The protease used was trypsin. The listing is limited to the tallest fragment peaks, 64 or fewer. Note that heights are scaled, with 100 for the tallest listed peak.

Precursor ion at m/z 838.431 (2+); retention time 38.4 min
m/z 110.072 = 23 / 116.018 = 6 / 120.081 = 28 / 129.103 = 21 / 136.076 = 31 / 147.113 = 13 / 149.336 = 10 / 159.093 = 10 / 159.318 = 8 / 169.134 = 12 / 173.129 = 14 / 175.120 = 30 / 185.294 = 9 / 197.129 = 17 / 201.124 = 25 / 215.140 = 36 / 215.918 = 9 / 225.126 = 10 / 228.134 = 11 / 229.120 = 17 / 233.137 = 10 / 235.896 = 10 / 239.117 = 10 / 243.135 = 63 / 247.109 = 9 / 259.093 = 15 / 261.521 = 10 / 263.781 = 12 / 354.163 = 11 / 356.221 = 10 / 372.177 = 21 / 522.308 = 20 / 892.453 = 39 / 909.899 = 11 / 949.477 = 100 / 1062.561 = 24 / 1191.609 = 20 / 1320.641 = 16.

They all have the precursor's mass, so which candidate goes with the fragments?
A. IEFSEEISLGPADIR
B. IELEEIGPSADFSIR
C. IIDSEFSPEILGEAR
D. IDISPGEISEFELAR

The answer is B, IELEEIGPSADFSIR. Matched b and y ions: 2 for A, 9 for B, 1 for C and 2 for D.

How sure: firm, 99%
Matched peaks: 949.477: y9; 243.135: b2; 892.453: y8; 215.140: a2; 175.120: y1; 120.081: imm. F; 201.124: int SI; 1062.561: y10; 372.177: int ELE; 522.308: y4; 1191.609: y11; 1320.641: y12; 259.093: int EE; 173.129: int SI-CO; 356.221: b3; 225.126: b2-H2O